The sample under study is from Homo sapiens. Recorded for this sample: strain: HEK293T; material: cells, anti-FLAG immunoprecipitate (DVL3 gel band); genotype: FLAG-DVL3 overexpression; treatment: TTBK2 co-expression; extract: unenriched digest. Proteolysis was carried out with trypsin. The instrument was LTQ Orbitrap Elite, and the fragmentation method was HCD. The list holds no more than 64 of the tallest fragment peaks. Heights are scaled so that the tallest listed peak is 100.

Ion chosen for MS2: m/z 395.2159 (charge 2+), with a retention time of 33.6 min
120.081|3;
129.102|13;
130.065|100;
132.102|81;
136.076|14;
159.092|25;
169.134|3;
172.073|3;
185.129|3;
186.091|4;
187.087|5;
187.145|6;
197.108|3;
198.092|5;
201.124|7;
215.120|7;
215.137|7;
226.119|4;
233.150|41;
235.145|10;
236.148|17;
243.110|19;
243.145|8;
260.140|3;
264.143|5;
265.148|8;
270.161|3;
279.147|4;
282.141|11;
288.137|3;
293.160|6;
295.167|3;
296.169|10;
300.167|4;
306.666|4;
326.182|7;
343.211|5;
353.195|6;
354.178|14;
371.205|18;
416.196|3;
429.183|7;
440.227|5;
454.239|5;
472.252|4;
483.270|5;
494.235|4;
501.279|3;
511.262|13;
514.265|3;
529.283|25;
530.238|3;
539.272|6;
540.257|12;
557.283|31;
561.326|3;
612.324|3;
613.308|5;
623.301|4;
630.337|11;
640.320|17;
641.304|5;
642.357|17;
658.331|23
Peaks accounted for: y1 132.102; Imm-W 159.092; NG internal 172.073; y2-H2O 215.137; b2-NH3 226.119; y2 233.150; NGA internal 243.110; b2 243.145; WT-CO internal 260.140; b5^2 279.147; WT internal 288.137; b3 300.167; a4 343.211; b4-H2O 353.195; b4-NH3 354.178; b4 371.205; GAWT internal 416.196; y4-H2O 472.252; y5-H2O 529.283; b5-H2O 539.272; b5-NH3 540.257; b5 557.283; a6 630.337; b6-H2O 640.320; b6-NH3 641.304; b6 658.331
Best candidate: KNGAWTL (95%)
PTMs: none | Mass error: -1.1 ppm | Share of listed intensity explained: 53% | Bond coverage: 5 of 6 | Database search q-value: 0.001 | Peptide ends: one end was not made by the enzyme | Residues whose order the peaks leave open: K1-N2